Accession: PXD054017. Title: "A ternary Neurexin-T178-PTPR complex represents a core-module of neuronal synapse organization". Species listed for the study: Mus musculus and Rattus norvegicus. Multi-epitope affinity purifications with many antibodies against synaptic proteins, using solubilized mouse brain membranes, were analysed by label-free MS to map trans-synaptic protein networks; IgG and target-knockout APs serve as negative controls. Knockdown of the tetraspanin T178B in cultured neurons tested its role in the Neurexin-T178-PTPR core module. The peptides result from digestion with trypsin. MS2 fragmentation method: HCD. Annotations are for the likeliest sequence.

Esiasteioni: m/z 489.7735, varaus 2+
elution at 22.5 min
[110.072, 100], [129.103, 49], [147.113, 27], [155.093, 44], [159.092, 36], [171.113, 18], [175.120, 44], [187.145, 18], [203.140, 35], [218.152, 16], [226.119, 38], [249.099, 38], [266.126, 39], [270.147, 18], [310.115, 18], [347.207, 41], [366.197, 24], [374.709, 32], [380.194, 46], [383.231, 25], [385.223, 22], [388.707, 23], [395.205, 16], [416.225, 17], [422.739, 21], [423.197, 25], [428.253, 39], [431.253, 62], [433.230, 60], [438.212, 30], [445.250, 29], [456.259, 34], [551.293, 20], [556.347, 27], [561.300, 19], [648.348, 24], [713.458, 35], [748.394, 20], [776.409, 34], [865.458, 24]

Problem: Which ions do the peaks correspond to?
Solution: y2 at 203.140 | y4 at 428.253 | y5 at 556.347 | y6++ at 347.207 | y8 at 865.458 | y8++ at 433.230 | b2 at 171.113 | b4 at 423.197 | b5 at 551.293 | b6 at 648.348 | b7 at 776.409 | b7++ at 388.707 | b8++ at 445.250 | b7-NH3++ at 380.194 | a4 at 395.205 | int(PQ) at 226.119 | int(GDH) at 310.115 | int(GDHK) at 438.212 | imm(H) at 110.072

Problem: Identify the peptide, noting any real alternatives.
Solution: IGDHKPQLA (0.99)

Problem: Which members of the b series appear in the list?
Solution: b2, b4, b5, b6, b7 and b8.

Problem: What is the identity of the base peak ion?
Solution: m/z 110.072 is due to imm(H), that is, the immonium ion of histidine.

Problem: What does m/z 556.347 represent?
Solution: m/z 556.347 = y5; the last 5 residues (KPQLA), charge 1+.